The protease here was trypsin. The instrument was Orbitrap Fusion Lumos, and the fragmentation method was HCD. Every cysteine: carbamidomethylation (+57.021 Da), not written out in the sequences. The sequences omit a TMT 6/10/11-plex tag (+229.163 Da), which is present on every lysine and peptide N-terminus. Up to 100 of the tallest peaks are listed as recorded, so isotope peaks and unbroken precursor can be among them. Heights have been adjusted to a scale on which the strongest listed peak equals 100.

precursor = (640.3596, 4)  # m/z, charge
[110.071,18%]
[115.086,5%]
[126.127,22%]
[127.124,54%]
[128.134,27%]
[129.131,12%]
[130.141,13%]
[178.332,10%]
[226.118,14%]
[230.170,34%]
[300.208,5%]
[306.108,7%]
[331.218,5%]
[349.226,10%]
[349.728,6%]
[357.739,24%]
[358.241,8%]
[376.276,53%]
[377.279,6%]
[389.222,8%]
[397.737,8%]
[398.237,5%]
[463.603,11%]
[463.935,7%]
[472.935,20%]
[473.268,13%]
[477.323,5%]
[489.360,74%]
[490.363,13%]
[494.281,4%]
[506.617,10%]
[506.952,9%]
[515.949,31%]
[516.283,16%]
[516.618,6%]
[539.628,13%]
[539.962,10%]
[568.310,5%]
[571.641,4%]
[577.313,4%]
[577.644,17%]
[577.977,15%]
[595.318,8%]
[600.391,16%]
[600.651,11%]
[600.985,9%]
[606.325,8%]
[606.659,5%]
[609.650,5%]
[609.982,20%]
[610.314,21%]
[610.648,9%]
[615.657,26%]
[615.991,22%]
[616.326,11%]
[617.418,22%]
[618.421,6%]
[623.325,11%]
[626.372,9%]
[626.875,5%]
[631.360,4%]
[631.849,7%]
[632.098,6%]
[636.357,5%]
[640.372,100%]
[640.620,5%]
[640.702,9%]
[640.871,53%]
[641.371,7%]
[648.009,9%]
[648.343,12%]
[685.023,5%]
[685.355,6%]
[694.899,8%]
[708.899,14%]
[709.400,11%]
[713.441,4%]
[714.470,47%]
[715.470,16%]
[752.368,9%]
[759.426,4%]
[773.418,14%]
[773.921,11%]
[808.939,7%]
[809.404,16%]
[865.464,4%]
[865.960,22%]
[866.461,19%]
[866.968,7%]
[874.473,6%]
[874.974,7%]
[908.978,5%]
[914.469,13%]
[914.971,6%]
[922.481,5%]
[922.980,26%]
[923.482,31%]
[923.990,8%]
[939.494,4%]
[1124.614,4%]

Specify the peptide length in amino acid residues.
The peptide has 16 residues.

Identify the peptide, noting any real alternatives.
- TYEEGLKHEANNPQLK | 99%

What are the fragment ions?
110.071 = immonium H; 126.127 = reporter ion; 127.124 = reporter ion; 128.134 = reporter ion; 129.131 = reporter ion; 130.141 = reporter ion; 226.118 = PQ internal; 230.170 = intact tag; 331.218 = b1; 349.226 = y4-NH3^2+; 349.728 = y4-NH3^2+ iso1; 357.739 = y4^2+; 358.241 = y4^2+ iso1; 376.276 = y1; 377.279 = y1 iso1; 472.935 = b8^3+; 473.268 = b8^3+ iso1; 489.360 = y2; 490.363 = y2 iso1; 494.281 = b2; 515.949 = b9^3+; 516.283 = b9^3+ iso1; 516.618 = b9^3+ iso2; 539.628 = b10^3+; 539.962 = b10^3+ iso1; 577.644 = b11^3+; 577.977 = b11^3+ iso1; 600.391 = y3-NH3; 615.657 = b12^3+; 615.991 = b12^3+ iso1; 616.326 = b12^3+ iso2; 617.418 = y3; 618.421 = y3 iso1; 623.325 = b3; 631.360 = b7-H2O^2+; 648.009 = b13^3+; 648.343 = b13^3+ iso1; 708.899 = b8^2+; 709.400 = b8^2+ iso1; 714.470 = y4; 715.470 = y4 iso1; 752.368 = b4; 773.418 = b9^2+; 773.921 = b9^2+ iso1; 808.939 = b10^2+; 865.960 = b11^2+; 866.461 = b11^2+ iso1; 866.968 = b11^2+ iso2; 914.469 = b12-NH3^2+; 914.971 = b12-NH3^2+ iso1; 922.481 = b6; 922.980 = b12^2+; 923.482 = b12^2+ iso1; 923.990 = b12^2+ iso2